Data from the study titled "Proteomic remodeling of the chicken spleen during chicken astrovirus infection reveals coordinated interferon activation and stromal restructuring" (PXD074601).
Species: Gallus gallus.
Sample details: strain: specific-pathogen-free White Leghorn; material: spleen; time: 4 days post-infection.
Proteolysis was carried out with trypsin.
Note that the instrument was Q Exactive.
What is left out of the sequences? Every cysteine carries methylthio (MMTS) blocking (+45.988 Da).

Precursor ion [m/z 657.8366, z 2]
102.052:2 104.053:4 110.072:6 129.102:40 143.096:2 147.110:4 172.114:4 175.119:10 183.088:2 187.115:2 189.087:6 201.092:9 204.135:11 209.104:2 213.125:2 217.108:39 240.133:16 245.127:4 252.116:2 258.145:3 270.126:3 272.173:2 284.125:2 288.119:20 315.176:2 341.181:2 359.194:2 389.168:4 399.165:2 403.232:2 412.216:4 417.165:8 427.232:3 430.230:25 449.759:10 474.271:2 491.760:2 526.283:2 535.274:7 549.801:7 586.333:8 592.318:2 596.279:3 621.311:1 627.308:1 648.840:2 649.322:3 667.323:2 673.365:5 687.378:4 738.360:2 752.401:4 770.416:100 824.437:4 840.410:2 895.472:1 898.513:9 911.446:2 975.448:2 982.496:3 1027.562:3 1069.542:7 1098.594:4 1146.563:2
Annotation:
y1 175.12
y6 586.33
y7 673.37
y8 770.42
y9 898.51
y9(2+) 449.76
y10 1027.56
y11 1098.59
y11(2+) 549.80
b3 288.12
b4 417.17
y8-H2O 752.40
a2 189.09
a4 389.17
precursor-NH3(2+) 649.32
internal EK-H2O 240.13
internal EK 258.15
Sequence: SEAEKPSPGSGLR (near certain)
Formula: C54H91N17O21
Calculated mass: 1313.6575 Da
Precursor error: +0.8 ppm
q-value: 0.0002
Measured neutral mass: 1313.659 Da
Residues the ladder does not order: S1-E2, P8-L12